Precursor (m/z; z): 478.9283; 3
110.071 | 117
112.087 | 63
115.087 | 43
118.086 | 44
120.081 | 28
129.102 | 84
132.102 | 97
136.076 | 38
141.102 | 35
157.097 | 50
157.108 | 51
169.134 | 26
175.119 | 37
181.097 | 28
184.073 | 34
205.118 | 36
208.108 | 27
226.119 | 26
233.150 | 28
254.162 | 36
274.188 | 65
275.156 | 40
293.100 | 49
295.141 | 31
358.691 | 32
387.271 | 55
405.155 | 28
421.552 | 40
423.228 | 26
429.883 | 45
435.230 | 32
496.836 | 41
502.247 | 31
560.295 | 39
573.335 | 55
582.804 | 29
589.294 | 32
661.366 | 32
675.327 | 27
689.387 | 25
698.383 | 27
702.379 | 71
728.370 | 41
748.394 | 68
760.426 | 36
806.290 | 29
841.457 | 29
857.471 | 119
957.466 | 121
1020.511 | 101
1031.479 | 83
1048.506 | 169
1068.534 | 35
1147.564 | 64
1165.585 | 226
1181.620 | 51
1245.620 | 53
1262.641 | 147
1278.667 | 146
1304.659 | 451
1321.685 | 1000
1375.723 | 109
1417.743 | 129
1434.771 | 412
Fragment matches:
- y1, 132.102
- y3, 387.271
- y5, 573.335
- y6, 702.379
- y9, 1181.620
- y10, 1278.667
- b2, 254.162
- b8, 1048.506
- y7-NH3, 841.457
- y9-NH3++, 582.804
- b5-NH3++, 358.691
- b8-NH3, 1031.479
- a8, 1020.511
- prec, 1434.771
- imm(H), 110.071
- imm(R-NH3), 112.087
ID: RPWHREGEVRL
Chance of being right: 99%
Competing matches: none close
Calculated mass: 1433.7640 Da | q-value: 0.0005 | From protein: RNA-binding motif, single-stranded-interacting protein 1 (RBMS1, P29558) | Residues: 242-252 | Protein's organism: Homo sapiens | Precursor neutral mass: 1433.763 Da

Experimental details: Source species: Homo sapiens. Sample details: material: lung tumor tissue; clinical group: non-small cell lung carcinoma; extract: MHC class I immunoprecipitation (W6/32), eluted peptides. Digestion: none; peptides measured without protease treatment. For these measurements the instrument was orbitrap.